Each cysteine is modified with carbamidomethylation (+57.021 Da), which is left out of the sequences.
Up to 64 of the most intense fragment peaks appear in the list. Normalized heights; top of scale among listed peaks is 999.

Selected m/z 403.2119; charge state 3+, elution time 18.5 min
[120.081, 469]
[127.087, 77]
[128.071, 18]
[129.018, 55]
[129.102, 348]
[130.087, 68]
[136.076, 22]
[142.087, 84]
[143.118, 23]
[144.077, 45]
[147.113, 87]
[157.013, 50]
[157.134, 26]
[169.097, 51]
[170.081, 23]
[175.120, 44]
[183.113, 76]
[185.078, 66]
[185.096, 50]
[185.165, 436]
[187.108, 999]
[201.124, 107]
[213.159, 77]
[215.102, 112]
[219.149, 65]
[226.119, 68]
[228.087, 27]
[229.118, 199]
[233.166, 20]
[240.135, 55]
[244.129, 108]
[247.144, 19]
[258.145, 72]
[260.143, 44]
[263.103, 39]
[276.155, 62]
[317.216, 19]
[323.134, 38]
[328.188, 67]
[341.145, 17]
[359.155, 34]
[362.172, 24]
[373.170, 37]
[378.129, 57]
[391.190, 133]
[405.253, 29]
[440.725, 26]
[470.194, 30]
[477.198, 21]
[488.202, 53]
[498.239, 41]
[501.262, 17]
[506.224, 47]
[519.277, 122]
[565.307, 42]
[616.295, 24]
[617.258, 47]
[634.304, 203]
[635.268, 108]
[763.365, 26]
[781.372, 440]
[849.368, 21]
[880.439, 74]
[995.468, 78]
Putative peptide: VLDVFDDKEK [0.99]
Modifications: none
Chemical formula: C54H86N12O19
Monoisotopic mass: 1206.6132 Da
Mass error: +0.5 ppm
Share of listed intensity explained: 80%
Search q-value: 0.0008
Order taken from the database: V1-L2, D7-K8
Labelled peaks: {"120.081": "imm(F)", "129.102": "y1-H2O", "130.087": "y1-NH3", "147.113": "y1", "185.165": "a2", "187.108": "internal DV-CO", "201.124": "internal LD-CO", "213.159": "b2", "215.102": "internal DV", "219.149": "internal VF-CO", "229.118": "internal LD", "244.129": "internal DK", "247.144": "internal VF", "258.145": "y2-H2O", "260.143": "y4^2", "263.103": "internal FD", "276.155": "y2", "328.188": "b3", "359.155": "internal DDK", "362.172": "internal DVF", "373.170": "internal DKE", "378.129": "internal FDD", "391.190": "y6^2", "440.725": "y7^2", "477.198": "internal DVFD", "488.202": "internal DDKE", "498.239": "y8^2", "501.262": "y4-H2O", "506.224": "internal FDDK", "519.277": "y4", "616.295": "y5-H2O", "634.304": "y5", "763.365": "y6-H2O", "781.372": "y6", "880.439": "y7", "995.468": "y8"}

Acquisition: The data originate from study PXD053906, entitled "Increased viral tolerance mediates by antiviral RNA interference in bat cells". Origin (species): Pteropus alecto. The study asks whether bat cells use antiviral RNA interference and how Dicer and pattern-recognition receptors such as RIG-I engage viral double-stranded RNA. Bat kidney cells (PaKi) were infected with Sindbis virus, and dsRNA-bound proteins were pulled down with the J2 anti-dsRNA antibody or control IgG, in triplicate, for proteomic comparison. Experimental condition: strain: PaKi (bat kidney cell line); material: cell lysate immunoprecipitate; treatment: Sindbis virus (SINV-GFP) infection; dose: MOI 0.5; time: 24 h post infection; extract: J2 anti-dsRNA antibody pull-down. Protease used: trypsin. The peptide ions were fragmented by HCD; the mass spectrometer was Q Exactive HF.